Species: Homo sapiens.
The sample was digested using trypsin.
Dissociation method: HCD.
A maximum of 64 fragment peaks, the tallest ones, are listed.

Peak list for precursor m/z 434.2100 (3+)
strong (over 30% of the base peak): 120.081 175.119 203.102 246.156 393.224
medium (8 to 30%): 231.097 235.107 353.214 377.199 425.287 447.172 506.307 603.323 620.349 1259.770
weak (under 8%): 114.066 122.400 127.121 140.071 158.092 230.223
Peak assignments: 120.081 [immonium F]; 158.092 [y1-NH3]; 175.119 [y1]; 203.102 [a2]; 231.097 [b2]; 235.107 [internal FS]; 246.156 [y2]; 393.224 [y3]; 447.172 [b4]; 506.307 [y4]; 603.323 [y5-NH3]; 620.349 [y5]
Match: TETDFSNLFAR [99%]
Error: -1.0 ppm | Explained intensity: 87% | Neutral mass: 1299.608 Da | Residues the ladder does not order: T1-E2, T3-D4, F5-S6